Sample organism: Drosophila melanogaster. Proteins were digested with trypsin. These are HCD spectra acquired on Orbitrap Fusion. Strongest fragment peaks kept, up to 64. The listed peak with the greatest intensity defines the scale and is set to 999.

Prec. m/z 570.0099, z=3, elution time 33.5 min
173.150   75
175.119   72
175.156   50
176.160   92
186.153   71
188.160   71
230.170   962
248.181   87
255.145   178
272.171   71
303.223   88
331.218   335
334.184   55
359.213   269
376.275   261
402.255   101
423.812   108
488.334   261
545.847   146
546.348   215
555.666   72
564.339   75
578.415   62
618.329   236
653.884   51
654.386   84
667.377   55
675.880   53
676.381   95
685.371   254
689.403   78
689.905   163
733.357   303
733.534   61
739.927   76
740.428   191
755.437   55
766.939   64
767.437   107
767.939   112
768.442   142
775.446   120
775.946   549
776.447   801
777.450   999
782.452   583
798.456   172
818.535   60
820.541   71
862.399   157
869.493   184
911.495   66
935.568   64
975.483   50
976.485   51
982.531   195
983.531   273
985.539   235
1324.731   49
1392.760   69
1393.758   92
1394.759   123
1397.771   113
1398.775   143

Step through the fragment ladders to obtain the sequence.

The neutral mass is 1707.008 Da for the 3+ precursor at m/z 570.0099.

For the b series, read from the N-terminus and start from a proton (1.007):
b1 331.218: +330.211 = T with the terminal +229.16
b2 402.255: +71.037 = A
b4 618.329: +216.074 = tentatively C + L/I, or D + T, or E + S, order unknown
b5 733.357: +115.028 = D
b6 862.399: +129.042 = E
b7 975.483: +113.084 = L/I
From: last b ion; to: whole peptide (MH+ - H2O); difference: 714.52 = possibly K(+229.16) + K(+229.16)

Result: [TMT6plex]-TA<gap 216.074>DEL<gap 714.52>, incomplete where a mass is shown. L = Leu or Ile.

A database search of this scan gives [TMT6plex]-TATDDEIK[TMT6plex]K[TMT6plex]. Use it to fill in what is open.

216.074 Da is TD, whose residues add up to 216.075.
714.52 Da is K[TMT6plex]K[TMT6plex], whose residues add up to 714.516.
The peptide's calculated mass is 1707.002 Da.

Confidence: 0.99
Labelled peaks:
230.170	cleaved tag
303.223	a1
331.218	b1
376.275	y1
402.255	b2
423.812	y3²⁺
488.334	y4²⁺
545.847	y5²⁺
618.329	b4
653.884	y7²⁺
689.403	y8²⁺
733.357	b5
733.534	y2
862.399	b6
975.483	b7
976.485	b7 M+1